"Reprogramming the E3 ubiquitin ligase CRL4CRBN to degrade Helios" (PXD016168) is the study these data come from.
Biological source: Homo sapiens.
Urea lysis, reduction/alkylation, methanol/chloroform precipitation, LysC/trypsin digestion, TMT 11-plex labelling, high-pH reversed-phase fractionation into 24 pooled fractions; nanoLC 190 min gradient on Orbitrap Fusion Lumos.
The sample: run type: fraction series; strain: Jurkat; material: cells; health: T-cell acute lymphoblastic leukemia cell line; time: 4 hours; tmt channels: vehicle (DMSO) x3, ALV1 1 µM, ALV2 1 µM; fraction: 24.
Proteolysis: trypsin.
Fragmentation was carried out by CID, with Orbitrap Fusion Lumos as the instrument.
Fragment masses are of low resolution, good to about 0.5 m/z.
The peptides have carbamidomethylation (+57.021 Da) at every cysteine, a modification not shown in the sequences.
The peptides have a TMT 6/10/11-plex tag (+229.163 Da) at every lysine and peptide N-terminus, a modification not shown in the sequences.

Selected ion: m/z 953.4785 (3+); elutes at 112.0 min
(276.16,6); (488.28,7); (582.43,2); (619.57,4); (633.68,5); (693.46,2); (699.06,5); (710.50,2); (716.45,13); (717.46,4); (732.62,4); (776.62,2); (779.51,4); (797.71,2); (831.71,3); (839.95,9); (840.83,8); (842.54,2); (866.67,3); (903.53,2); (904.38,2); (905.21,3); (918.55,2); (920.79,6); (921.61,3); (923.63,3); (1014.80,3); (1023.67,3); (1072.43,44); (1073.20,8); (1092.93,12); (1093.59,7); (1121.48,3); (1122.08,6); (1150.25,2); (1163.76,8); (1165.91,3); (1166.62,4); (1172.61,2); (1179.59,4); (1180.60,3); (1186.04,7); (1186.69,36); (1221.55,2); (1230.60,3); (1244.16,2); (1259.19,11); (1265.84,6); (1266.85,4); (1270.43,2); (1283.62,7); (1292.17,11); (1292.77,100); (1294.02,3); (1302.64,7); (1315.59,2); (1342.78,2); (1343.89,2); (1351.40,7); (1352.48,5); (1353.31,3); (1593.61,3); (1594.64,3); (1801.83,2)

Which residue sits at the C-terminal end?
Arginine, symbol R.

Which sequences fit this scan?
* LGPGRPLPTFPTSECTSDVEPDTR (confidence 0.99)

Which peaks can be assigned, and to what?
ion	m/z
y2	276.16
y4	488.28
b5-NH3	693.46
b5	710.50
y6	716.45
y6 13C	717.46
b12²⁺	732.62
y8	918.55
b17²⁺	1014.80
b18²⁺	1072.43
y21-H2O²⁺	1172.61
y10	1179.59
y10 13C	1180.60
b10	1265.84
b10 13C	1266.85
b22²⁺	1292.17
b23²⁺	1342.78
y14	1593.61
y14 13C	1594.64

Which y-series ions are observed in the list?
y2, y4, y6, y8, y10 and y14.

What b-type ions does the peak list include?
b5, b10, b12, b17, b18, b22 and b23.

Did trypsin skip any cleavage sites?
Zero missed sites.

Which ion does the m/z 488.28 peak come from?
That peak, m/z 488.28, is y4: the last 4 residues (PDTR), charge 1+.